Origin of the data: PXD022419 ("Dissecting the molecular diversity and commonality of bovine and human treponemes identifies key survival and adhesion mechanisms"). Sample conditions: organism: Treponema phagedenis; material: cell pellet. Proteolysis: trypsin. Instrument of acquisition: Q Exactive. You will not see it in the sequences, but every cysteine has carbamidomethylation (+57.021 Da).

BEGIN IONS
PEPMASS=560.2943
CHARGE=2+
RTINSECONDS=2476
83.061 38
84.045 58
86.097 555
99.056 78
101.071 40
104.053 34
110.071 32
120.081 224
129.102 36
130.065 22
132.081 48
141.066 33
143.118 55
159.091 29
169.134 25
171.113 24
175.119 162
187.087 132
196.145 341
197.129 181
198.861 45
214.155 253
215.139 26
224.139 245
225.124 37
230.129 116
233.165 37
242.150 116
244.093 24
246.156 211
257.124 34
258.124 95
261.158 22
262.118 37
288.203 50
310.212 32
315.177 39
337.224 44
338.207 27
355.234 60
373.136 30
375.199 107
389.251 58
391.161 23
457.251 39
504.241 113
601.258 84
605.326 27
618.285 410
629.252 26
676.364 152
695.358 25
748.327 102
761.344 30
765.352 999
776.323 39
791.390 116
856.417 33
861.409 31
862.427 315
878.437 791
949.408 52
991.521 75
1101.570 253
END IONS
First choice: QLIFNEEAR, 0.50; QLLFNEEAR, 0.50
Mass alone cannot separate the I and L versions.
Neutral mass: 1118.574 Da
Matched peaks, taking the likeliest candidate: 175.119 (y1); 246.156 (y2); 375.199 (y3); 504.241 (y4); 618.285 (y5); 765.352 (y6); 878.437 (y7); 991.521 (y8); 242.150 (b2); 355.234 (b3); 601.258 (y5-NH3); 748.327 (y6-NH3); 861.409 (y7-NH3); 224.139 (b2-H2O); 225.124 (b2-NH3); 337.224 (b3-H2O); 338.207 (b3-NH3); 856.417 (b7-H2O); 101.071 (a1); 214.155 (a2); 233.165 (internal IF-CO); 244.093 (internal NE); 261.158 (internal IF); 262.118 (internal FN); 373.136 (internal NEE); 391.161 (internal FNE); 84.045 (immonium E-H2O); 86.097 (immonium L/I); 120.081 (immonium F)